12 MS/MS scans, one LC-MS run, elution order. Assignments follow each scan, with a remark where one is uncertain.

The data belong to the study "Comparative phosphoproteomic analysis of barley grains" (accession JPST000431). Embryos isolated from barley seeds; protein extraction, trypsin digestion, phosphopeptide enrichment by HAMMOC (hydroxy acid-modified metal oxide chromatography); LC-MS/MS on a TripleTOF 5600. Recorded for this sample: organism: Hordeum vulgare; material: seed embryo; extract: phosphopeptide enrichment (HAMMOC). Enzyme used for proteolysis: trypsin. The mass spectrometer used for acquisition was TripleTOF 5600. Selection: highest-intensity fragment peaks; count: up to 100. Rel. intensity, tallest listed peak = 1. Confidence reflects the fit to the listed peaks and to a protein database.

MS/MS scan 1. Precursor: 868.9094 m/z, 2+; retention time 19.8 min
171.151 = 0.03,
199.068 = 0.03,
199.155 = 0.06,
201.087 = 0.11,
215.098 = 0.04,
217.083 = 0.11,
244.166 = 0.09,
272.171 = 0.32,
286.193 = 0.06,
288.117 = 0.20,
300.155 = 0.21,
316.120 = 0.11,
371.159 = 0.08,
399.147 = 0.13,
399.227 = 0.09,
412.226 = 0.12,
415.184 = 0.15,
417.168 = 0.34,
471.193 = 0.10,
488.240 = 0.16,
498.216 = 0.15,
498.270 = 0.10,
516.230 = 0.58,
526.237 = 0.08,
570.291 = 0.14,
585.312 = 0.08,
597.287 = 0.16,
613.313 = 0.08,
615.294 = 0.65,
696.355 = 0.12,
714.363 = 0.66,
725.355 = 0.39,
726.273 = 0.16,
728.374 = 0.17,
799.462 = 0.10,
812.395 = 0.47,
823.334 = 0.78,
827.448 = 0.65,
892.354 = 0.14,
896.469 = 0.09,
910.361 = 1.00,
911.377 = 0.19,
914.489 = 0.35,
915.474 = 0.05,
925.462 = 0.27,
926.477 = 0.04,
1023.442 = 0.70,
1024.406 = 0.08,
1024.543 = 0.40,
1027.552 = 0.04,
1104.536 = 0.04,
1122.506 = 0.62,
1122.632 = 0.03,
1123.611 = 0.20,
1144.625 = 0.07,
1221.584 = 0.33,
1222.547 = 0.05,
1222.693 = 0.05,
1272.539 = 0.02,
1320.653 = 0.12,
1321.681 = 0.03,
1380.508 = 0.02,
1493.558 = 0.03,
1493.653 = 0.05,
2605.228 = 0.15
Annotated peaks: [(910.361, "y8"), (823.334, "y7"), (1023.442, "y9"), (714.363, "b7"), (827.448, "b8"), (615.294, "b6"), (1122.506, "y10"), (516.230, "b5"), (812.395, "y8-H3PO4"), (1024.543, "y10-H3PO4"), (725.355, "y13(2+)"), (914.489, "b9"), (417.168, "b4"), (1221.584, "y11"), (272.171, "y2"), (925.462, "y9-H3PO4"), (300.155, "internal AEV"), (288.117, "b3"), (1123.611, "y11-H3PO4"), (597.287, "b6-H2O"), (726.273, "y6"), (498.216, "b5-H2O"), (415.184, "internal DAEV"), (892.354, "y8-H2O"), (399.147, "b4-H2O"), (412.226, "y4-H3PO4"), (696.355, "b7-H2O"), (1320.653, "y12"), (217.083, "b2"), (201.087, "internal AE"), (896.469, "b9-H2O"), (1222.693, "y12-H3PO4"), (199.068, "b2-H2O")]
Match: TDAEVVVISPSEAS[Phospho]PR
Assignment confidence: almost certain
Next best: none close
Modified residues: phosphorylation on S14

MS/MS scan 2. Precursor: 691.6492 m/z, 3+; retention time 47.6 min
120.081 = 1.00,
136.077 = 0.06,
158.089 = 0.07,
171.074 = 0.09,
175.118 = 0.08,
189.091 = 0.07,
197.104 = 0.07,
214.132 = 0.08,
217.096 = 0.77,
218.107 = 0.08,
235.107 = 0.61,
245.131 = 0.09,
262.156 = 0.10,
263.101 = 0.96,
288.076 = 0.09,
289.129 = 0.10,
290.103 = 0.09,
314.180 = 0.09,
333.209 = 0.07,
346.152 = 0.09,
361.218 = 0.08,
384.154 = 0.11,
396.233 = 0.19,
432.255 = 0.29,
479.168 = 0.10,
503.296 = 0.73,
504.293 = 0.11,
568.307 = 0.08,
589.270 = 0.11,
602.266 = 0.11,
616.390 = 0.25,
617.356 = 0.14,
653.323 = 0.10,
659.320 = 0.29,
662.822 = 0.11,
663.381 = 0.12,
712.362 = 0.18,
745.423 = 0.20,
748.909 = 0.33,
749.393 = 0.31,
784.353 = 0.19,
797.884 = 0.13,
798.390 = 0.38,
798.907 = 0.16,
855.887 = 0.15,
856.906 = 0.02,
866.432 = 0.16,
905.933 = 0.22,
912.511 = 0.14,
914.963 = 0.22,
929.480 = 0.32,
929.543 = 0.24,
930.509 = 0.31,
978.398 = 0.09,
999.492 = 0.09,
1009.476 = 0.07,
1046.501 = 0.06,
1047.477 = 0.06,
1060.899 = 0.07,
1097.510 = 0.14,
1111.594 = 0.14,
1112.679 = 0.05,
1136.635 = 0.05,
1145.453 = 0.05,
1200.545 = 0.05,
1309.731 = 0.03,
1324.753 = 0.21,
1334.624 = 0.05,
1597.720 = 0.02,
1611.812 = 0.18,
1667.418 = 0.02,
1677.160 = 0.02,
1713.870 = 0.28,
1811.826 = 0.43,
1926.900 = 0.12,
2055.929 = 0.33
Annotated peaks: [(120.081, "F immonium"), (263.101, "b2"), (503.296, "y5"), (235.107, "a2"), (748.909, "y15-H3PO4(2+)"), (432.255, "y4"), (616.390, "y6"), (905.933, "y17(2+)"), (1324.753, "y13-H3PO4"), (745.423, "y7"), (1611.812, "y16-H3PO4"), (1111.594, "y11-H3PO4"), (797.884, "y15(2+)"), (479.168, "b4"), (175.118, "y1"), (361.218, "y3")]
Match: FDTDGDGRIS[Phospho]PSELAAVSR
Assignment confidence: about even
Next best: FDTDGDGRISPS[Phospho]ELAAVSR (about even)

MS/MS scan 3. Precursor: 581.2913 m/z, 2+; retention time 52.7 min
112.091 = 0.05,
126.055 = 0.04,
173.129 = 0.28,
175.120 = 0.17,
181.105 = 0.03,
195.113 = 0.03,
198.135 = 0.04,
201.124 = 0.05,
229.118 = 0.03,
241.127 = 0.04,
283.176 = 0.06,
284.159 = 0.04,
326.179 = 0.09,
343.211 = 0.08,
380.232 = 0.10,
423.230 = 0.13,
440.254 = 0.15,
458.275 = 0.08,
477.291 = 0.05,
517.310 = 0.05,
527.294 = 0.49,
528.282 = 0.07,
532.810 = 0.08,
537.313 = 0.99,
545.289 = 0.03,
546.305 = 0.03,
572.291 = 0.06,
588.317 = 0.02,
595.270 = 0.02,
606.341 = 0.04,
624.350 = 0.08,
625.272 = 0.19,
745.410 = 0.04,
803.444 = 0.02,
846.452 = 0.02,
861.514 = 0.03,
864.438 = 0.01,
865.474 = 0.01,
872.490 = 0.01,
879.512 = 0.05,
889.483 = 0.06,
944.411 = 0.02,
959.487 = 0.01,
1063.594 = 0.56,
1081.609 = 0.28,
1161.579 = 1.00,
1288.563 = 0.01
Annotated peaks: [(1161.579, "precursor"), (537.313, "y5"), (527.294, "b5-H3PO4"), (173.129, "a2"), (625.272, "b5"), (175.120, "y1"), (423.230, "y4-NH3"), (326.179, "y3-NH3"), (343.211, "y3"), (624.350, "b6-H3PO4"), (458.275, "b4"), (572.291, "precursor-H2O(2+)"), (889.483, "b9-H3PO4"), (201.124, "b2"), (284.159, "b3-H2O"), (606.341, "y6-H3PO4"), (195.113, "internal PP")]
Match: SITRS[Phospho]PPPAR
Assignment confidence: almost certain
Next best: none close
Modified residues: phosphorylation on S5

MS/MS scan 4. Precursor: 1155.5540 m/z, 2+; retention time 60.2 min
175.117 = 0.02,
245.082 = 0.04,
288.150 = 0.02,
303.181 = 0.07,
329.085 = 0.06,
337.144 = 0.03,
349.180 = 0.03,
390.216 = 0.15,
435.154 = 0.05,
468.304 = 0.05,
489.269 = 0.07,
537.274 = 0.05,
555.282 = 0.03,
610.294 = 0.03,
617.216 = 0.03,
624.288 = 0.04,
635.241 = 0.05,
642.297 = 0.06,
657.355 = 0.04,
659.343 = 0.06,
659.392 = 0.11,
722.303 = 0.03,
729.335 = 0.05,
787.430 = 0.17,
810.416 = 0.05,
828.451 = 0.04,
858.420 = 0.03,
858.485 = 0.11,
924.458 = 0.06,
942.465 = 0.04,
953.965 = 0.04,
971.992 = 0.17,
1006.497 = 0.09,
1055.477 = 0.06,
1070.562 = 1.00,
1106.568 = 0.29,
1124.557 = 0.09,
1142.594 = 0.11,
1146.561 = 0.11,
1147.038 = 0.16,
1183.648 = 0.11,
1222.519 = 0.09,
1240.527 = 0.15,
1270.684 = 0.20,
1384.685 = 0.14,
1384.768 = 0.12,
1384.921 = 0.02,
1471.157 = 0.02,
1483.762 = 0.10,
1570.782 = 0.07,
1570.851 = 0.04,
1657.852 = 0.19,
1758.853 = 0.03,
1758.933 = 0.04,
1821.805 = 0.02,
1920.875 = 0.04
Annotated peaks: [(1070.562, "y11"), (1106.568, "precursor-H3PO4(2+)"), (1270.684, "y13"), (1657.852, "y17"), (971.992, "y20(2+)"), (787.430, "y8"), (1147.038, "precursor-NH3(2+)"), (390.216, "y4"), (1240.527, "b12"), (1146.561, "precursor-H2O(2+)"), (1183.648, "y12"), (659.392, "y7"), (858.485, "y9"), (1483.762, "y15"), (1222.519, "b12-H2O"), (1006.497, "y21-H3PO4(2+)"), (489.269, "y5"), (303.181, "y3"), (642.297, "b7-H3PO4"), (1055.477, "y21(2+)"), (729.335, "b8-H3PO4"), (635.241, "b6-H2O"), (1758.933, "y18"), (942.465, "b10-H3PO4"), (1920.875, "b19"), (555.282, "b6-H3PO4"), (1821.805, "b18"), (175.117, "y1")]
Match: SIS[Phospho]PSTSSVNSLPDAQGLVSGAR
Assignment confidence: highly likely
Next best: none close
Modified residues: phosphorylation on S3

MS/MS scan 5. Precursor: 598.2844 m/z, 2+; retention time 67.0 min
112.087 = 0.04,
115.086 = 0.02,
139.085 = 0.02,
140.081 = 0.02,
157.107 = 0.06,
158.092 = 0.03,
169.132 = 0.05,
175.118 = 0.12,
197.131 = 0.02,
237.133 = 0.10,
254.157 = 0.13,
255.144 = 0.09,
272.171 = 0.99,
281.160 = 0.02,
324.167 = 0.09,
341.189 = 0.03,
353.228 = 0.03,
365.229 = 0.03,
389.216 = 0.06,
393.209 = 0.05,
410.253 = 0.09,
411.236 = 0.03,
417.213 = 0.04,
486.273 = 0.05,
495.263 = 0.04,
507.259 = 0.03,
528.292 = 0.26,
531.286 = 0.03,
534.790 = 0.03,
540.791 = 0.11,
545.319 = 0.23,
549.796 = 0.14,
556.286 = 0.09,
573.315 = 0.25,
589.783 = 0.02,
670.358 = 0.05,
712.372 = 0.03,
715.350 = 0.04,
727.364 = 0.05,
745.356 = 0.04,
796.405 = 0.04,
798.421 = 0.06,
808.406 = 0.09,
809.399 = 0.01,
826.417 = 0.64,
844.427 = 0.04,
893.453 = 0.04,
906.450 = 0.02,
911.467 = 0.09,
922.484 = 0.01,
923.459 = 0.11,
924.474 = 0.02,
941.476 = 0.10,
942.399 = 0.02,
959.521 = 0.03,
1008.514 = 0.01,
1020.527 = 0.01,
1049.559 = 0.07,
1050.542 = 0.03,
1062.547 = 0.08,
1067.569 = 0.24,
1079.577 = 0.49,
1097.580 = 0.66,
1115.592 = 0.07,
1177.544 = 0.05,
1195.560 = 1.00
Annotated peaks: [(1195.560, "precursor"), (272.171, "y2"), (826.417, "b8-H3PO4"), (573.315, "b5"), (545.319, "a5"), (254.157, "b2"), (175.118, "y1"), (923.459, "b9-H3PO4"), (237.133, "b2-NH3"), (941.476, "y9-H3PO4"), (556.286, "b5-NH3"), (410.253, "b4"), (255.144, "y2-NH3"), (157.107, "y1-H2O"), (670.358, "b6"), (844.427, "y8-H3PO4"), (745.356, "y7-H3PO4"), (417.213, "internal PVGY"), (112.087, "R-NH3 immonium"), (353.228, "b3"), (158.092, "y1-NH3"), (341.189, "y3-H3PO4"), (942.399, "y8"), (589.783, "precursor-NH3(2+)")]
Match: RPVGYPSS[Phospho]PR
Assignment confidence: highly likely
Next best: none close
Modified residues: phosphorylation on S8

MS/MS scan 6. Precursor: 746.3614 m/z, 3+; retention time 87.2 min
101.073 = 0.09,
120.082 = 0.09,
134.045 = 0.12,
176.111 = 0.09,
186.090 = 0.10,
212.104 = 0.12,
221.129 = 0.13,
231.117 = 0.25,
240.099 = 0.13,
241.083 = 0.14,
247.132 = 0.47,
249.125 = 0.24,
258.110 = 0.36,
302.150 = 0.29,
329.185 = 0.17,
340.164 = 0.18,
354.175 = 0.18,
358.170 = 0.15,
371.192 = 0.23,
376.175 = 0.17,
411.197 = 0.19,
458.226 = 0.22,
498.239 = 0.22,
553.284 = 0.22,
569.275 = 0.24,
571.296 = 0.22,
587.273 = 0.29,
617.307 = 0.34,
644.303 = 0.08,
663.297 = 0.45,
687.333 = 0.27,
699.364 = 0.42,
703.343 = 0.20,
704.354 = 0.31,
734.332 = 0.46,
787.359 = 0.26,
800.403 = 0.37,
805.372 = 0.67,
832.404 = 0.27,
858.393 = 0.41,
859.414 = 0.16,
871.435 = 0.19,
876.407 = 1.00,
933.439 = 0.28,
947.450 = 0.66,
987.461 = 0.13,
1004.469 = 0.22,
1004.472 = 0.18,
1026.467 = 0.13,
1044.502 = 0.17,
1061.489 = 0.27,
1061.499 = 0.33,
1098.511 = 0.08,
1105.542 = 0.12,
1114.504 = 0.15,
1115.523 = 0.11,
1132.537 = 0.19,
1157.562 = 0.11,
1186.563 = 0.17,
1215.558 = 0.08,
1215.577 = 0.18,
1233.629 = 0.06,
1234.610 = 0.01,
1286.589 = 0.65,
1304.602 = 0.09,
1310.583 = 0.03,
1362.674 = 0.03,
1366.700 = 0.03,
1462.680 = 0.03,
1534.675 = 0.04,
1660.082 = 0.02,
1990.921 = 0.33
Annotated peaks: [(876.407, "b9"), (805.372, "b8"), (947.450, "b10"), (1286.589, "b15-H2O"), (247.132, "y2"), (734.332, "b7"), (663.297, "b6"), (858.393, "b9-H2O"), (258.110, "internal QE"), (617.307, "y5"), (1990.921, "b22"), (704.354, "y6"), (302.150, "b3-H2O"), (933.439, "y9"), (832.404, "y8"), (1061.489, "b12"), (787.359, "b8-H2O"), (231.117, "b2-H2O"), (249.125, "b2"), (371.192, "internal LQE"), (458.226, "internal SLQE"), (1004.469, "b11"), (1132.537, "b13"), (1004.472, "y10"), (1215.577, "y13-H2O"), (376.175, "y3"), (1114.504, "b13-H2O"), (240.099, "internal QE-H2O"), (221.129, "a2"), (987.461, "y10-NH3"), (134.045, "y1"), (1105.542, "y11"), (120.082, "F immonium"), (1304.602, "b15"), (1215.558, "b14-H2O"), (1462.680, "b17")]
Match: FTAEDVAAAAGGATATGASLQEID
Assignment confidence: highly likely
Next best: none close
Modified residues: none

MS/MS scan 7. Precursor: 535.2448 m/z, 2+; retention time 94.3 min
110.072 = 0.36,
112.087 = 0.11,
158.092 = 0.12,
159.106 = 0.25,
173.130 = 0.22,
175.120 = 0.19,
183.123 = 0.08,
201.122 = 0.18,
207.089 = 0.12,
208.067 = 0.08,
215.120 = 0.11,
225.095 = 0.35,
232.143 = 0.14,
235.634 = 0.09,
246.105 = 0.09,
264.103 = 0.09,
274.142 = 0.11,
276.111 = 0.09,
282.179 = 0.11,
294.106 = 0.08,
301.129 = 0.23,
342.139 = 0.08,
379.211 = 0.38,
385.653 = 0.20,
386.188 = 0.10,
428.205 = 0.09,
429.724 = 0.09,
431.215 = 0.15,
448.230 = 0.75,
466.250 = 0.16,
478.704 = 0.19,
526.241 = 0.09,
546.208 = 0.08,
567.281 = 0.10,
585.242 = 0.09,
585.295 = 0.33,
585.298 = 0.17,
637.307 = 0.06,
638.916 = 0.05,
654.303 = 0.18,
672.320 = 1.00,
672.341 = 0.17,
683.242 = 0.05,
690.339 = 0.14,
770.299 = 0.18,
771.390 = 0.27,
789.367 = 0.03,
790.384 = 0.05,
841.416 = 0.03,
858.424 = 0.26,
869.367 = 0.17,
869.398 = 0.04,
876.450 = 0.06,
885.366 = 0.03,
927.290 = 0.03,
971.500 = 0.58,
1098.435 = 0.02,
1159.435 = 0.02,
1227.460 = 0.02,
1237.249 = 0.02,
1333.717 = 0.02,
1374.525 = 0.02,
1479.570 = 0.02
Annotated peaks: [(672.320, "y6-H3PO4"), (448.230, "y4-H3PO4"), (379.211, "y3"), (110.072, "H immonium"), (585.295, "y5-H3PO4"), (771.390, "y7-H3PO4"), (858.424, "y8-H3PO4"), (173.130, "a2"), (385.653, "y6(2+)"), (175.120, "y1"), (478.704, "y8(2+)"), (201.122, "b2"), (770.299, "y6"), (869.367, "y7"), (232.143, "y2"), (158.092, "y1-NH3"), (274.142, "internal SVS"), (112.087, "R-NH3 immonium"), (282.179, "b3-H2O"), (526.241, "precursor-H2O(2+)"), (546.208, "y4"), (342.139, "y5(2+)")]
Match: LSVSHS[Phospho]FGR
Assignment confidence: almost certain
Next best: none close
Modified residues: phosphorylation on S6

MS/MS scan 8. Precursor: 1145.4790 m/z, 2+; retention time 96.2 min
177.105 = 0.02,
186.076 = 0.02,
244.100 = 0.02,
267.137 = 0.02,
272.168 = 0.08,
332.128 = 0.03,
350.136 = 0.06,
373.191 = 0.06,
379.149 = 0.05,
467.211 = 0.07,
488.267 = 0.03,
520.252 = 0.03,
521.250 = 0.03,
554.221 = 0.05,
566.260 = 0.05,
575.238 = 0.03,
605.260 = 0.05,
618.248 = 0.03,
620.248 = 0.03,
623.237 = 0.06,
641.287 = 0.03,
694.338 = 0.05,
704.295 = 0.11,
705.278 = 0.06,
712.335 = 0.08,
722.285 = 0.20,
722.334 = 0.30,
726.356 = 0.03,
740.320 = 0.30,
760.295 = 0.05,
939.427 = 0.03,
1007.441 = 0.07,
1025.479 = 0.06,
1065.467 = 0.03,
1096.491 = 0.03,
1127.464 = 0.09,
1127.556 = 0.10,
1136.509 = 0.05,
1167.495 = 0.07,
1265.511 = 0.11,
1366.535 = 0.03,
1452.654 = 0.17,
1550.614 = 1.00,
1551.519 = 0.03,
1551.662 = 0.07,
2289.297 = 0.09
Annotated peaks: [(1550.614, "y13"), (740.320, "b7"), (1452.654, "y13-H3PO4"), (1265.511, "y10"), (272.168, "y2"), (1007.441, "b10-H2O"), (1167.495, "y10-H3PO4"), (623.237, "b6-H2O"), (554.221, "b5"), (760.295, "y6"), (488.267, "y4-H3PO4"), (939.427, "y8-H3PO4"), (1096.491, "precursor-H3PO4(2+)"), (1366.535, "y11"), (177.105, "a2")]
Match: GFFDSSVPSTPMYNSSFS[Phospho]PR
Assignment confidence: more likely than not
Next best: GFFDSSVPSTPMYNSS[Phospho]FSPR (less likely)

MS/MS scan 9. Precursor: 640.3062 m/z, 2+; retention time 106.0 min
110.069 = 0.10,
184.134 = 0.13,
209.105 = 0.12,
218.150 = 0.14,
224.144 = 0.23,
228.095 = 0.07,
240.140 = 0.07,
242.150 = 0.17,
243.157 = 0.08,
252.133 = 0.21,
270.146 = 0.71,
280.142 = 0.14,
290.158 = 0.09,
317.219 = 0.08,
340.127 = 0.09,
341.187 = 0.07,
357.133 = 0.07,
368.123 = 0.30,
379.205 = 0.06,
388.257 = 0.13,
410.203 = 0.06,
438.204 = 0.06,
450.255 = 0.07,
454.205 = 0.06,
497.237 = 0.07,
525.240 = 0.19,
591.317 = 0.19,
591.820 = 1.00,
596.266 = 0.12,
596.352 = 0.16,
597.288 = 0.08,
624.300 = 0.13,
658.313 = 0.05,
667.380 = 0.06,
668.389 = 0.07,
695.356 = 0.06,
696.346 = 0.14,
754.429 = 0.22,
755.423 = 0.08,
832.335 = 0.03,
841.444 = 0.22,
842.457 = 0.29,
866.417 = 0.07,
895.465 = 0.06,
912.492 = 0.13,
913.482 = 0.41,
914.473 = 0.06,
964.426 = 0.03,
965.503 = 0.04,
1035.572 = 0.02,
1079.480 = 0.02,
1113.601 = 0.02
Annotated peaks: [(270.146, "b3-H3PO4"), (368.123, "b3"), (754.429, "y8"), (591.317, "precursor-H3PO4(2+)"), (242.150, "internal AVA"), (596.352, "y6"), (218.150, "y2"), (280.142, "internal AAH"), (388.257, "y4"), (912.492, "y10"), (110.069, "H immonium"), (340.127, "a3"), (317.219, "y3"), (341.187, "b4-H3PO4"), (895.465, "y10-NH3")]
Match: S[Phospho]SLASSAAHAVAK
Assignment confidence: more likely than not
Next best: SS[Phospho]LASSAAHAVAK (less likely)

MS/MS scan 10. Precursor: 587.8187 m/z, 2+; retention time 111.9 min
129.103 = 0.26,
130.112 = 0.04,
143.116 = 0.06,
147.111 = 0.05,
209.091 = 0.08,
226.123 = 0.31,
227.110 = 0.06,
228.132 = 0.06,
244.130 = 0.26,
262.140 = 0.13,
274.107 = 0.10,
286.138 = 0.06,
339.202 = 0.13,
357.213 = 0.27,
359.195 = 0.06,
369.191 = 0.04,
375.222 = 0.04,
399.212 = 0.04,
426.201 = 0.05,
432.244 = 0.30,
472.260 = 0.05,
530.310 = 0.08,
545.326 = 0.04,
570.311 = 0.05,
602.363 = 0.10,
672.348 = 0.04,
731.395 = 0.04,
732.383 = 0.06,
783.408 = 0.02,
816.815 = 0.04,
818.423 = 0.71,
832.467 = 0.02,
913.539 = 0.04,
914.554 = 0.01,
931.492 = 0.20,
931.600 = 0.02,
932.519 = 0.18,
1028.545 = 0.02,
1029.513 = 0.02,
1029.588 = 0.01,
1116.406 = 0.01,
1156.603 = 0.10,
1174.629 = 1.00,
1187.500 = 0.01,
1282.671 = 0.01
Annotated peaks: [(1174.629, "precursor"), (818.423, "y8"), (432.244, "y4"), (357.213, "b3"), (129.103, "y1-H2O"), (244.130, "b2"), (931.492, "y9"), (339.202, "b3-H2O"), (262.140, "y2"), (530.310, "y10(2+)"), (228.132, "internal GLG"), (286.138, "internal GLD"), (147.111, "y1"), (375.222, "y3"), (545.326, "y5"), (731.395, "y7"), (1028.545, "b10")]
Match: DKISEGLGLDK
Assignment confidence: almost certain
Next best: none close
Modified residues: none

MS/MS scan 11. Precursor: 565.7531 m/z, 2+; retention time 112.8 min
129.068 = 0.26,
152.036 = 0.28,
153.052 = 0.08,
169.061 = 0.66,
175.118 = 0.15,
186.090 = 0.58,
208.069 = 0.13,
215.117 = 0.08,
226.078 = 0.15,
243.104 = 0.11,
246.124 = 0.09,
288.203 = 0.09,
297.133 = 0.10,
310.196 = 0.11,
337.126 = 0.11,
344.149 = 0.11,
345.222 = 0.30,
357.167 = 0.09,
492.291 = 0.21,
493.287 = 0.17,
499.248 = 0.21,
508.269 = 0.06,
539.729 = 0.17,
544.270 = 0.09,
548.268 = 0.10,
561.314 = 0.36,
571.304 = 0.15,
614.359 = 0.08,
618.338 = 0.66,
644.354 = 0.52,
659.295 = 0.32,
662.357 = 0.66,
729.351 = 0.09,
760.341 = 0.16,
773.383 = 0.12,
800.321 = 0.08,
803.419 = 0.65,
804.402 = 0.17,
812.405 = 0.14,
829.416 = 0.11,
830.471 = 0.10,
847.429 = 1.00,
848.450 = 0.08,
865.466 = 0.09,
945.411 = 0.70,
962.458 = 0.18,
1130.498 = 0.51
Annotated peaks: [(847.429, "y8-H3PO4"), (945.411, "y8"), (169.061, "b2-NH3"), (662.357, "y6-H3PO4"), (186.090, "b2"), (1130.498, "precursor"), (561.314, "y5-H3PO4"), (659.295, "y5"), (345.222, "y3"), (492.291, "y4"), (760.341, "y6"), (175.118, "y1"), (226.078, "b3-NH3"), (243.104, "b3"), (288.203, "y2"), (215.117, "a3")]
Match: GQGQTS[Phospho]FGLR
Assignment confidence: almost certain
Next best: none close
Modified residues: phosphorylation on S6

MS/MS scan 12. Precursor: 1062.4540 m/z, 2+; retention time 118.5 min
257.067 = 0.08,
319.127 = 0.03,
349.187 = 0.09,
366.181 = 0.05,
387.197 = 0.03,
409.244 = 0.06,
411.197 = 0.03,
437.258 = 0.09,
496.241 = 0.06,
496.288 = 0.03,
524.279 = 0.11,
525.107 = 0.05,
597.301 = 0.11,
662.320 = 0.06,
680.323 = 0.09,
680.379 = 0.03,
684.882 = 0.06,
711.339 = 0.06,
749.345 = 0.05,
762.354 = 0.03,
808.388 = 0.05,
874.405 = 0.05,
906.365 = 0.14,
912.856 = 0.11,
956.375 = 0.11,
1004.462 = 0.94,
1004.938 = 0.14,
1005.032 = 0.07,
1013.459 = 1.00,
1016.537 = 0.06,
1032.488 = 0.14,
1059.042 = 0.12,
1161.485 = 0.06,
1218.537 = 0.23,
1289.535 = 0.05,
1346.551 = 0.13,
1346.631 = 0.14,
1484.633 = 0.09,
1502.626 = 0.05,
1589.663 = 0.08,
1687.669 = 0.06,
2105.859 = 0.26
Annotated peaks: [(1013.459, "precursor-H3PO4(2+)"), (1218.537, "y11"), (906.365, "b9"), (1032.488, "y9"), (524.279, "b5"), (597.301, "y5"), (912.856, "y17(2+)"), (956.375, "y18(2+)"), (680.323, "b7-H3PO4"), (349.187, "y3"), (437.258, "b4"), (1589.663, "y16-H3PO4"), (711.339, "y6"), (1687.669, "y16"), (808.388, "b9-H3PO4"), (874.405, "y7"), (1502.626, "y15-H3PO4"), (496.288, "a5")]
Match: VISHSSS[Phospho]GAGESAYNTFSSR
Assignment confidence: about even
Next best: VISHSS[Phospho]SGAGESAYNTFSSR (about even)